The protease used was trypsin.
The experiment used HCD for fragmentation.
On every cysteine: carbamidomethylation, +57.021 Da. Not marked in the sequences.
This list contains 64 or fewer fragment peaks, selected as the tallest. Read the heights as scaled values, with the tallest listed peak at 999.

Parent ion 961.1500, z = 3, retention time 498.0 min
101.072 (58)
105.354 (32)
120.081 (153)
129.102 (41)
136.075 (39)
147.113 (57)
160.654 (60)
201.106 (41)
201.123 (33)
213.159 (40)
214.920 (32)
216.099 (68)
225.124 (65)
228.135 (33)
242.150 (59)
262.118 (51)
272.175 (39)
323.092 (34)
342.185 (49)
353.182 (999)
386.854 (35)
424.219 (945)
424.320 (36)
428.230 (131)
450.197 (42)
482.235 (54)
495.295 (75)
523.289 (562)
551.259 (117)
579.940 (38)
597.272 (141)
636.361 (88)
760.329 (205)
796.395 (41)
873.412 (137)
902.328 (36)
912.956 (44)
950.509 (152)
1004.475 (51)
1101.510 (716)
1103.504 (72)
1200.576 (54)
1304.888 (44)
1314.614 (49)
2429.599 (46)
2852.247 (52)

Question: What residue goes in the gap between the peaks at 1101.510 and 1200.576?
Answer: Difference 99.066, in line with valine (V) (residue mass 99.068).

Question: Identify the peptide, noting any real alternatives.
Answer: (-17.03)-QLQAVLQWIAASQFNVPMLYFMGDK
How sure: 0.99

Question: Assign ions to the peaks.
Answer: 147.113 (y1 +K), 450.197 (y4 +MGD), 597.272 (y5 +F), 760.329 (y6 +Y), 873.412 (y7 +L), 1004.475 (y8 +M), 1101.510 (y9 +P), 551.259 (y9++), 1200.576 (y10 +V), 1314.614 (y11 +N), 225.124 (b2 +(-17.03)-QL), 353.182 (b3 +Q), 424.219 (b4 +A), 523.289 (b5 +V), 636.361 (b6 +L), 950.509 (b8 +QW), 129.102 (y1-H2O), 495.295 (a5), 213.159 (int VL), 216.099 (int SQ), 242.150 (int LQ), 262.118 (int FN), 342.185 (int PML), 428.230 (int LQW), 101.072 (Q immonium), 120.081 (F immonium), 136.075 (Y immonium)